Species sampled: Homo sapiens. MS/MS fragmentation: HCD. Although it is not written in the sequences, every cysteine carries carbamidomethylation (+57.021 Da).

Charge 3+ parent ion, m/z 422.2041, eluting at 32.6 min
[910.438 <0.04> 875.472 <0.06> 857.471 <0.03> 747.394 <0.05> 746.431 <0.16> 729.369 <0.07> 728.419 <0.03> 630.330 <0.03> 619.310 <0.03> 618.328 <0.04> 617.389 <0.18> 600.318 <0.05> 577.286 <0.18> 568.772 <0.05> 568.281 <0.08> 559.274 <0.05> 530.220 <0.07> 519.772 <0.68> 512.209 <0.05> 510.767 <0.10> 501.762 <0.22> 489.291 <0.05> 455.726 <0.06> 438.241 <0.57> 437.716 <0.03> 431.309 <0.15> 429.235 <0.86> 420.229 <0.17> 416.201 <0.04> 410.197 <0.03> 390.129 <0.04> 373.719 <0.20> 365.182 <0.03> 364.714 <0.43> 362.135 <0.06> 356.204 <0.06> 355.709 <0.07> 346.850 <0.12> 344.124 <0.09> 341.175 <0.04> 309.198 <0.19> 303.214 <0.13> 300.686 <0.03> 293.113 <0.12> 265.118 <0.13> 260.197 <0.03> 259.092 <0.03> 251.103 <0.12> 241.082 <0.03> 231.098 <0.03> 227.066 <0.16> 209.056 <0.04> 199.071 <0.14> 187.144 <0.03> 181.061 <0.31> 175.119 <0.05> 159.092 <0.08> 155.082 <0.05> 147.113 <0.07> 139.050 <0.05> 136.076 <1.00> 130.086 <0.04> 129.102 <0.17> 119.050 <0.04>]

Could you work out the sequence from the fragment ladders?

The 3+ precursor at m/z 422.2041 corresponds to a neutral mass of 1263.590 Da.

The y series is read from the C-terminus and starts from water plus a proton (19.018):
y1 147.113: +128.095 = K
y2 303.214: +156.101 = R
y3 431.309: +128.095 = K
y4 617.389: +186.080 = W
y5 746.431: +129.042 = E
y6 875.472: +129.041 = E
What is left from the last y ion to MH+: 389.13 = residues not identified by this step

Start at 1.007 (a proton) and follow the b series from the N-terminus:
b(n) 227.066: +226.059 = residues not identified by this step
b(n) 390.129: +163.063 = Y

Sequence with mass gaps: [226.059 Da]YEEWKRK.

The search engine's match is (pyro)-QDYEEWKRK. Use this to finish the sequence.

(pyro)-QD weighs 226.059, for the gap of 226.059.
The peptide's calculated mass is 1263.588 Da.

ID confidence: 99%
Matched peaks:
147.113  y1
303.214  y2
431.309  y3
617.389  y4
309.198  y4 2+
746.431  y5
373.719  y5 2+
875.472  y6
438.241  y6 2+
519.772  y7 2+
346.850  y7 3+
577.286  y8 2+
227.066  b2
390.129  b3
129.102  y1-H2O
130.086  y1-NH3
300.686  y4-NH3 2+
728.419  y5-H2O
364.714  y5-H2O 2+
857.471  y6-H2O
429.235  y6-H2O 2+
510.767  y7-H2O 2+
568.281  y8-H2O 2+
568.772  y8-NH3 2+
209.056  b2-H2O
199.071  a2
362.135  a3
416.201  precursor-H2O 3+
231.098  internal-EE-CO
241.082  internal-EE-H2O
259.092  internal-EE
265.118  internal-YE-CO
293.113  internal-YE
136.076  imm(Y)
159.092  imm(W)